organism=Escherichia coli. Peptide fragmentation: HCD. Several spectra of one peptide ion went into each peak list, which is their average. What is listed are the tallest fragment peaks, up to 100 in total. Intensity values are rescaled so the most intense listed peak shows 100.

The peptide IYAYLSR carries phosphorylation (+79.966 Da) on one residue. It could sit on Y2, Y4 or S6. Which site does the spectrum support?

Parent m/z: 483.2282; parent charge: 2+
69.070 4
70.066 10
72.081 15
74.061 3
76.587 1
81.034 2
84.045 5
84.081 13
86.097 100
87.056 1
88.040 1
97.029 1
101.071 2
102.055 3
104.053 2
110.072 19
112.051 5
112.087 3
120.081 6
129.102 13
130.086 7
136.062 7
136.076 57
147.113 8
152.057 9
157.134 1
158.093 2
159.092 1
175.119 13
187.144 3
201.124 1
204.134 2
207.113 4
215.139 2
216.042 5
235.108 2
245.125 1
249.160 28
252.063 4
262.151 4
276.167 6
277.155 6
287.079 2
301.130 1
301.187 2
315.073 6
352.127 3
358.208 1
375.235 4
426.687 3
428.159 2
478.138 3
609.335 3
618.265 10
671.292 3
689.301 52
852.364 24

The position is Y4, as in IYAY(ph)LSR. Fits Y4, not Y2: b2 at 277.155, y4 at 618.265 and y5 at 689.301. Compatible with y2 at 262.151 and y3 at 375.235: Y4. Not compatible: S6.

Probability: 0.99
Peak labels: immonium L/I at 86.097, immonium Y at 136.076, y5 at 689.301, a2 at 249.160, y6 at 852.364, y1 at 175.119, y4 at 618.265, b2 at 277.155, internal AY(ph) at 315.073, immonium Y(ph) at 216.042, y2 at 262.151, internal YA-CO at 207.113, y3 at 375.235, y6²⁺ at 426.687, internal YAY(ph) at 478.138, y5-H2O at 671.292, immonium R-NH3 at 112.087, internal AY(ph)L at 428.159, internal AY(ph)-CO at 287.079, internal YA at 235.108, y1-NH3 at 158.093, internal LS at 201.124, y3-NH3 at 358.208, y2-NH3 at 245.125